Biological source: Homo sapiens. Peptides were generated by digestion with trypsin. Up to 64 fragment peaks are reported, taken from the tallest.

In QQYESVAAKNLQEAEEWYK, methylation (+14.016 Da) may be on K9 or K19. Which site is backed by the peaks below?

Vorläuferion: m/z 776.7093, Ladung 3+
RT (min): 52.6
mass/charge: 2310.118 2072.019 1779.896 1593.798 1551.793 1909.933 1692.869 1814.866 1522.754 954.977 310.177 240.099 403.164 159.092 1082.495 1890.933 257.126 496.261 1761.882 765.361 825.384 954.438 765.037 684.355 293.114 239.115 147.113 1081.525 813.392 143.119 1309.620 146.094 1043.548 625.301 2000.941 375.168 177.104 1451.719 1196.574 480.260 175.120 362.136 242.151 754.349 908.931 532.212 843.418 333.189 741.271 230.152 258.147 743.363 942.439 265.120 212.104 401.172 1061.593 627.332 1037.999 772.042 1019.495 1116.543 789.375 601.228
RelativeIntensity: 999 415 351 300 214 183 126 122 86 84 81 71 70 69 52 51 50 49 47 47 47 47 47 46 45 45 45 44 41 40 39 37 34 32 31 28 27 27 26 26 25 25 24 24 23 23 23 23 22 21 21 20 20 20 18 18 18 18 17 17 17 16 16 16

ion(s): y2 at 310.177, y3 at 496.261 and y8 at 1082.495 | fits: K9 | does not fit: K19. Site = K9; peptide = QQYESVAAK[Methyl]NLQEAEEWYK.

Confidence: probable
Ion assignments: [(147.113, "y1"), (159.092, "Imm-W"), (239.115, "b2-H2O"), (240.099, "b2-NH3"), (242.151, "LQ internal"), (257.126, "b2"), (258.147, "SVA internal"), (265.120, "YE-CO internal"), (293.114, "YE internal"), (310.177, "y2"), (403.164, "b3-NH3"), (496.261, "y3"), (532.212, "b4-NH3"), (625.301, "y4"), (743.363, "b13-H2O^2+"), (754.349, "y5"), (825.384, "y6"), (843.418, "b15-H2O^2+"), (954.438, "y7"), (954.977, "y16^2+"), (1082.495, "y8"), (1116.543, "b10-NH3"), (1309.620, "y10"), (1451.719, "y11"), (1522.754, "y12"), (1593.798, "y13"), (1692.869, "y14"), (1761.882, "y15-H2O"), (1779.896, "y15"), (1814.866, "b16-H2O"), (1890.933, "y16-H2O"), (2000.941, "b17-H2O"), (2072.019, "y17")]